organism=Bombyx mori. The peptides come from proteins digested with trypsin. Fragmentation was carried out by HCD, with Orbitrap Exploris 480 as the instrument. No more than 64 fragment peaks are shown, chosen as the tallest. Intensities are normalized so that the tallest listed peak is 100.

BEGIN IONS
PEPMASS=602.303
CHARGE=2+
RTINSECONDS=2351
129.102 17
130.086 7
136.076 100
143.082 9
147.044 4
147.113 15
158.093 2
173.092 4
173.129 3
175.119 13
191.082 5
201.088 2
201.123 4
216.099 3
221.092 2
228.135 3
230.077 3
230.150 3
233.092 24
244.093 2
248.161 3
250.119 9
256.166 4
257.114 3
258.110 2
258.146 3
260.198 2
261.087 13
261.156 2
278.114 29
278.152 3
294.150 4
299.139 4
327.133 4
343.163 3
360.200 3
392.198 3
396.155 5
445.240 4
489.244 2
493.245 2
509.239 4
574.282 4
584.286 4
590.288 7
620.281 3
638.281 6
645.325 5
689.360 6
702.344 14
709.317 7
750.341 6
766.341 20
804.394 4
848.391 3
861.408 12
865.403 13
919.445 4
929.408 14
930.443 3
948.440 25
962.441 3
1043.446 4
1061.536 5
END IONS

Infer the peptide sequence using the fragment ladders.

Precursor record: m/z 602.303 | charge 2+ | neutral mass 1202.591 Da.

Reading the y ions from the C-terminus, with water plus a proton (19.018) as the start:
y1 175.119: +156.101 = R
y3 360.200: +185.081 = a gap, perhaps A + N, or G + Q
y4 489.244: +129.044 = E
y5 590.288: +101.044 = T
y6 689.360: +99.072 = V
y7 804.394: +115.034 = D
y8 861.408: +57.014 = G
y9 948.440: +87.032 = S
Mass difference, last y ion to MH+: 255.16 = a gap, perhaps R + V

The b ladder begins at 1.007 (a proton) and is read from the N-terminus:
b2 143.082: +142.075 = possibly A + A
b3 256.166: +113.084 = L/I

Putting the steps together: [142.075 Da]LSGDVTE[185.081 Da]R. This is not a full sequence. Mass does not tell L from I, so L stands for either.

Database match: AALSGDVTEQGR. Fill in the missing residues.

The gap of 142.075 is AA, calculated 142.074.
The gap of 185.081 is QG, calculated 185.080.
Total: 1202.589 Da calculated, 1202.591 Da from the precursor.

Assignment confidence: 99%
Identified fragments:
  143.082 b2
  158.093 y1-NH3
  175.119 y1
  256.166 b3
  360.200 y3
  489.244 y4
  590.288 y5
  689.360 y6
  804.394 y7
  861.408 y8
  948.440 y9